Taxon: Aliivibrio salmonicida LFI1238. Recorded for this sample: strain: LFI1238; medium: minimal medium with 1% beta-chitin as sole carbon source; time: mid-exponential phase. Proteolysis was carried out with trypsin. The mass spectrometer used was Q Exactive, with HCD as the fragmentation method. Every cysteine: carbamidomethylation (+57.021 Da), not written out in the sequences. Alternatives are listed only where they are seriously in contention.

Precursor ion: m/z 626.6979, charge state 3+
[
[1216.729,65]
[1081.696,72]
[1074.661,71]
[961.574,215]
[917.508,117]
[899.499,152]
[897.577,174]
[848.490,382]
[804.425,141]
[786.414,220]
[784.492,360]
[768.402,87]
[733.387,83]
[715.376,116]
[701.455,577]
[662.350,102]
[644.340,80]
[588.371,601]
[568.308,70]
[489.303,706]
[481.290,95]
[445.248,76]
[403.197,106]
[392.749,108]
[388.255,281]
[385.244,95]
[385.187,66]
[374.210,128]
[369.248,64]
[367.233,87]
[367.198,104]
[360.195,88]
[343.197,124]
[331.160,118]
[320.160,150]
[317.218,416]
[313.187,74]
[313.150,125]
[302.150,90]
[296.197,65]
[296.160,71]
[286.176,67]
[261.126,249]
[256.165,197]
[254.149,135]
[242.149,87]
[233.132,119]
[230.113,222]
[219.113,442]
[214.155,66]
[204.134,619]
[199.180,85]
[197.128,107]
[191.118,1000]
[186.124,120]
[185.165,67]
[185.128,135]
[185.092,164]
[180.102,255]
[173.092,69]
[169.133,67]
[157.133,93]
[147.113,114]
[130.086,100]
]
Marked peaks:
* 147.113 = y1
* 204.134 = y2
* 317.218 = y3
* 388.255 = y4
* 489.303 = y5
* 588.371 = y6
* 701.455 = y7
* 848.490 = y8
* 961.574 = y9
* 481.290 = y9^2
* 1074.661 = y10
* 1216.729 = y12
* 219.113 = b2
* 320.160 = b3
* 662.350 = b6
* 733.387 = b7
* 804.425 = b8
* 917.508 = b9
* 130.086 = y1-NH3
* 186.124 = y2-H2O
* 286.176 = y6-NH3^2
* 784.492 = y8-CH4SO
* 897.577 = y9-CH4SO
* 1081.696 = y11-CH4SO
* 302.150 = b3-H2O
* 403.197 = b4-H2O
* 644.340 = b6-H2O
* 715.376 = b7-H2O
* 786.414 = b8-H2O
* 899.499 = b9-H2O
* 191.118 = a2
* 157.133 = internal-LA-CO
* 173.092 = internal-TA
* 185.128 = internal-LA
* 214.155 = internal-QL-CO
* 230.113 = internal-TQ
* 233.132 = internal-LM[Oxidation]-CO
* 242.149 = internal-QL
* 256.165 = internal-LAA
* 261.126 = internal-LM[Oxidation]
* 313.150 = internal-TTQ-H2O
* 313.187 = internal-QLA
* 331.160 = internal-TTQ
* 343.197 = internal-TQL
* 360.195 = internal-M[Oxidation]LV
* 369.248 = internal-LAAL
* 374.210 = internal-LLM[Oxidation]
* 385.244 = internal-LVTA
* 445.248 = internal-ALLM[Oxidation]
Top candidate: AFTTQLAALLM[Oxidation]LVTALGK (secure)
Modified residues: oxidation on M11 | Intensity explained: 87% | Cleavages seen: 14 of 17 | Protein match: Glutamine--fructose-6-phosphate aminotransferase [isomerizing] (glmS, B6EN88) | Organism: Aliivibrio salmonicida | Order not shown by the fragments: A1-F2, T4-L6